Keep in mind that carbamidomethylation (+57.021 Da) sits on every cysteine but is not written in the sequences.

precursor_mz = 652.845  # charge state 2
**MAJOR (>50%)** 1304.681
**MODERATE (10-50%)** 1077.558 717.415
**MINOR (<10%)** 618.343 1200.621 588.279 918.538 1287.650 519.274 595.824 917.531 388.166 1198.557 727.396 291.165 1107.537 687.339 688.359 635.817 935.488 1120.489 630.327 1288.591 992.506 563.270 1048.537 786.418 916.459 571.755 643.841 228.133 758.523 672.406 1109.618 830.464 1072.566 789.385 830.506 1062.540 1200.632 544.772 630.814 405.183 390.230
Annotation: y3 +GSK = 291.165, y4 +V = 390.230, y5 +E = 519.274, y6 +V = 618.343, y7 +V = 717.415, y8 +K[Lactyl] = 917.531, y9 +C = 1077.558, y10^2 +I = 595.824, b2 +NI = 228.133, b3 +C = 388.166, b4 +K[Lactyl] = 588.279, b5 +V = 687.339, b6 +V = 786.418, precursor-H2O^2 = 643.841, precursor = 1304.681
Match: NICK[Lactyl]VVEVGSK
Probability correct: 90%
Molecular formula: C55H97N15O19S; Bond coverage: 8 of 10; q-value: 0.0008; Order taken from the database: G9-K11

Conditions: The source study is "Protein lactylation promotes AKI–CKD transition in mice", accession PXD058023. The material is from Mus musculus. Recorded for this sample: material: kidney. Digestion protease: trypsin. Instrument: timsTOF Pro. These are deconvoluted peaks, so an ion of higher charge, the precursor included, can appear at its 1+ m/z.